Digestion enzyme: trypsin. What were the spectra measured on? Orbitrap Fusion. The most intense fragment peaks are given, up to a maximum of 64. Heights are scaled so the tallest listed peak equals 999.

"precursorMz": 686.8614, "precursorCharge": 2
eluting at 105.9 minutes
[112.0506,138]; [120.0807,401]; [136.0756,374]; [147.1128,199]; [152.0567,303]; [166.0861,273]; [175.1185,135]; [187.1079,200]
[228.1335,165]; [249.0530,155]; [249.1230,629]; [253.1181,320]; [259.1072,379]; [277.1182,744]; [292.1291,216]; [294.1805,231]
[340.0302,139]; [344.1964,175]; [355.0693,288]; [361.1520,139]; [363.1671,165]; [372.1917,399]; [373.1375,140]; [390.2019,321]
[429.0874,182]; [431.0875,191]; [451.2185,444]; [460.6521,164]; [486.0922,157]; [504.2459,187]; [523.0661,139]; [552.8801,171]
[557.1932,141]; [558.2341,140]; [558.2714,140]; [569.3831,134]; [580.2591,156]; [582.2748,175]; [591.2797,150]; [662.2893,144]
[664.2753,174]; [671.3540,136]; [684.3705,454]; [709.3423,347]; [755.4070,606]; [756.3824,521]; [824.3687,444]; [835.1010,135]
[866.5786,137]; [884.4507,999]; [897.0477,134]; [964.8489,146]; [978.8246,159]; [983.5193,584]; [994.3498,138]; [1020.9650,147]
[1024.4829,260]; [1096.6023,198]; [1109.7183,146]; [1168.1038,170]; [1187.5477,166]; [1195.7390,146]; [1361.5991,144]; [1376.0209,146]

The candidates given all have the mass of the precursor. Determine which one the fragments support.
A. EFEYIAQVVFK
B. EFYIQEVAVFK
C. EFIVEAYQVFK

Answer: C, EFIVEAYQVFK.

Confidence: 0.99
Peak labels: 147.1128 (y_1), 294.1805 (y_2), 684.3705 (y_5), 755.4070 (y_6), 884.4507 (y_7), 983.5193 (y_8), 1096.6023 (y_9), 277.1182 (b_2), 390.2019 (b_3), 259.1072 (b_2-H2O), 372.1917 (b_3-H2O), 249.1230 (a_2), 228.1335 (internal-QV), 292.1291 (internal-YQ), 363.1671 (internal-AYQ), 120.0807 (immonium F), 136.0756 (immonium Y)